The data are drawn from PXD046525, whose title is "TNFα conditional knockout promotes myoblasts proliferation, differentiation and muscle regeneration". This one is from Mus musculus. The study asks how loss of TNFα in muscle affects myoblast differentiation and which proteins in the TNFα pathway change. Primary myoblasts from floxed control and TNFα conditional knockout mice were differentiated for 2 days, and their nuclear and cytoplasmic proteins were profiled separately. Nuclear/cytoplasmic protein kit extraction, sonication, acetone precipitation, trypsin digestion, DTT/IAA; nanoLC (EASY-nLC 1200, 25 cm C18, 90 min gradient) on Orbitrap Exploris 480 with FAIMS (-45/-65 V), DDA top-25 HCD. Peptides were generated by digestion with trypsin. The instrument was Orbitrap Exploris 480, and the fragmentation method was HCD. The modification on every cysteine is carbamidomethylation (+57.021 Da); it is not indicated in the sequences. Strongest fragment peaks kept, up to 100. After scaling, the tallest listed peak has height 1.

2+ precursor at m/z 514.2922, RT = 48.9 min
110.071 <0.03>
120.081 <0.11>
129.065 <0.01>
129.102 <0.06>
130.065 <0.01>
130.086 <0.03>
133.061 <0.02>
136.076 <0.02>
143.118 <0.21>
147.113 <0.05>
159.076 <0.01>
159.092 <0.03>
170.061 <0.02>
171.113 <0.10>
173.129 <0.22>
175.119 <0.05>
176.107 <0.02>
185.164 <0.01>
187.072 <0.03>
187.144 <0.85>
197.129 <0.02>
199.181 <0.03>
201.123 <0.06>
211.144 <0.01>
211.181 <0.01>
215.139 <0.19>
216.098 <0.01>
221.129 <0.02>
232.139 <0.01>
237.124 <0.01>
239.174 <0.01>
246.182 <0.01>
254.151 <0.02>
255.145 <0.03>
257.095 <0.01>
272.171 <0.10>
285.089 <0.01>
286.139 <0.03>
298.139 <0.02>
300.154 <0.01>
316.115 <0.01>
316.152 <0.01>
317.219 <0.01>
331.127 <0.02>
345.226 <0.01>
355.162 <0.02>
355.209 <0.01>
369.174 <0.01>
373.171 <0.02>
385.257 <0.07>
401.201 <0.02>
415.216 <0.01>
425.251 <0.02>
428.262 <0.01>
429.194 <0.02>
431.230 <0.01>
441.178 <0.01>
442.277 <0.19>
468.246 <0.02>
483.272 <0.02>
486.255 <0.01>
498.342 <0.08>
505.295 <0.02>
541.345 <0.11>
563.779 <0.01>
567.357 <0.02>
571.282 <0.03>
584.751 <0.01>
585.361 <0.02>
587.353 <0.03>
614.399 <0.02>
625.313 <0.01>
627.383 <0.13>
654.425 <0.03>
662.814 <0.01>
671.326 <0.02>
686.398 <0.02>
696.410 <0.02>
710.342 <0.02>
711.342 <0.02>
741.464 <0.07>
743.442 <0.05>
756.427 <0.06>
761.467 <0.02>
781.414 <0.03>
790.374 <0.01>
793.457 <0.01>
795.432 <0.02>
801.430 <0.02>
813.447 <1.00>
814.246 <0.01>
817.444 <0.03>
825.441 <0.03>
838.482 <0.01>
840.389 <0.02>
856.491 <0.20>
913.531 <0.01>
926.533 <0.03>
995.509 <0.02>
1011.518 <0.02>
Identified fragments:
175.119  y1 +R
272.171  y2 +P
385.257  y3 +L
498.342  y4 +L
627.383  y5 +E
813.447  y7 +GE
926.533  y8 +L
215.139  b2 +TL
401.201  b4 +GE
255.145  y2-NH3
795.432  y7-H2O
197.129  b2-H2O
254.151  b3-H2O
625.313  b6-H2O
187.144  a2
159.076  GE-CO internal
187.072  GE internal
211.144  LP internal
300.154  LGE internal
316.115  GEE internal
Best hit: TLGEELLPR (confidence 99%)
Modifications: none
Chemical formula: C45H78N12O15
Calculated mass: 1026.5710 Da
Matched intensity: 50%
Bond coverage: 7 of 8
Protein's organism: Mus musculus
Neutral mass: 1026.570 Da
Residues whose order the peaks leave open: G3-E4
Another precursor seems to contribute: AVDSLVPIGR [z=2] - b2 171.113, y2 232.139, b3 286.139, y3 345.226, b4 373.171, y4 442.277, b5 486.255, y5 541.345, y7 741.464, y8 856.491